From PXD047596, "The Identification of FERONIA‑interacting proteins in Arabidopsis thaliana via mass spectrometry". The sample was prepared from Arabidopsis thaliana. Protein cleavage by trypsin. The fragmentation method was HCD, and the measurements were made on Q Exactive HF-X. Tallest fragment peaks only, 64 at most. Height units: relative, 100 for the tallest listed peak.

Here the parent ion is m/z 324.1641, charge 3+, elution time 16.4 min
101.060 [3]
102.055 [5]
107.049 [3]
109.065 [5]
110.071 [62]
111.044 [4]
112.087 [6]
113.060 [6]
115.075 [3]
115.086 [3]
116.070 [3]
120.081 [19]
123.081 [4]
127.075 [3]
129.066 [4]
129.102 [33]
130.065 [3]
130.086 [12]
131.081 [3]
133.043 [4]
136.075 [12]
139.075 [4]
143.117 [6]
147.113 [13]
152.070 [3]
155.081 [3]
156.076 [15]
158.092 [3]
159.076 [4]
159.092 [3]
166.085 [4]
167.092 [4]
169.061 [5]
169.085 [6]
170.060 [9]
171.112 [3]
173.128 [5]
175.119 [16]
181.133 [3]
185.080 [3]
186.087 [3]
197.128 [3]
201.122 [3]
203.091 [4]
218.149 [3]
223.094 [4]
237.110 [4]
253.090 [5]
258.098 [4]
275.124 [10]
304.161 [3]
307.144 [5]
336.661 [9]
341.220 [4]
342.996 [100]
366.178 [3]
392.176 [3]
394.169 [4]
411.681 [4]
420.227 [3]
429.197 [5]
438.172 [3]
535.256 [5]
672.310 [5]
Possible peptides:
- LGQHDLC[Carbamidomethyl]K [firm]
Elemental formula: C40H67N13O13S
Calculated mass: 969.4702 Da
Intensity explained: 34%
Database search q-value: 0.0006
Observed mass: 969.470 Da
Residues whose order the peaks leave open: none
Assignments: immonium H (110.071), y1-H2O (129.102), y1-NH3 (130.086), immonium C(cam) (133.043), a2 (143.117), y1 (147.113), b2 (171.112), y2 (307.144), y5++ (336.661), HDL internal (366.178), y6-NH3++ (392.176), y3 (420.227), y7++ (429.197), GQHD internal (438.172), y4 (535.256), y5 (672.310)